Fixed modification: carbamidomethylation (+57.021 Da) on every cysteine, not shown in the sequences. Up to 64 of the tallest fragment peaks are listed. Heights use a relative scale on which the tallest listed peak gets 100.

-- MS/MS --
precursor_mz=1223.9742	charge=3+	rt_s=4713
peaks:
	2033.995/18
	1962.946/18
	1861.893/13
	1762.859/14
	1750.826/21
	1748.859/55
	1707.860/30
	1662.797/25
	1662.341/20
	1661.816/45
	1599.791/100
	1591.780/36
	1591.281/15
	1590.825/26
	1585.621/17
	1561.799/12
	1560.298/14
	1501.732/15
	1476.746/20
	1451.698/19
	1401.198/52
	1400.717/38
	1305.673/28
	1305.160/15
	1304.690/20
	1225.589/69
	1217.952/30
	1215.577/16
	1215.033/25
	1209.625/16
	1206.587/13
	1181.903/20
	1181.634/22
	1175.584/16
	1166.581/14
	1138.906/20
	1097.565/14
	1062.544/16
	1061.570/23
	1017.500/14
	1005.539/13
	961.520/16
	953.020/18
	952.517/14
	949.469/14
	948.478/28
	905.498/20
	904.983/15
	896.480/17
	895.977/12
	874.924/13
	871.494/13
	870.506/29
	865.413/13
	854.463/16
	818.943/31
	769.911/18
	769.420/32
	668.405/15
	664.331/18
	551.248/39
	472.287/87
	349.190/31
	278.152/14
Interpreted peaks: [(278.152, "y2"), (349.190, "y3"), (551.248, "y5"), (664.331, "y6"), (948.478, "y9"), (1061.570, "y10"), (1304.690, "y12"), (1476.746, "y14"), (1661.816, "y16"), (1748.859, "y17"), (874.924, "y17^2+"), (1962.946, "y19"), (2033.995, "y20"), (1017.500, "y20^2+"), (1166.581, "y23^2+"), (1400.717, "y27^2+"), (1501.732, "y29^2+"), (1599.791, "y31^2+"), (472.287, "b4"), (668.405, "b6"), (870.506, "b8"), (769.420, "b14^2+"), (818.943, "b15^2+"), (854.463, "b16^2+"), (904.983, "b17^2+"), (961.520, "b18^2+"), (1305.160, "b25^2+"), (1590.825, "y31-H2O^2+"), (1591.281, "y31-NH3^2+"), (1762.859, "y34-NH3^2+"), (895.977, "b17-H2O^2+"), (896.480, "b17-NH3^2+"), (952.517, "b18-H2O^2+"), (953.020, "b18-NH3^2+"), (1217.952, "prec-H2O^3+"), (1305.673, "b25^2+ M+1"), (1591.780, "y31-NH3^2+ M+1")]
Call: KQSKPVTTPEEIAQVATISANGDKDIGNIISDAMK
Conf.: 99%
PTMs: none
Calculated mass: 3668.8931 Da
Precursor mass error: +2.1 ppm
Matched intensity: 64%
Cleavages seen: 18 of 34
Protein match: 60 kDa heat shock protein, mitochondrial (Hspd1, P63038)
Position in protein: 157-191
Protein's organism: Mus musculus
Order not shown by the fragments: K1-K4, P5-V6, P9-I12, A13-Q14, A20-N21, G22-D23, K24-D25, G27-I29, S31-D32, M34-K35

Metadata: Sampled organism(s): Mus musculus. Sample conditions: strain: C57BL/6; material: jejunum enterocytes. enzyme=trypsin. Tandem mass spectra were obtained by HCD.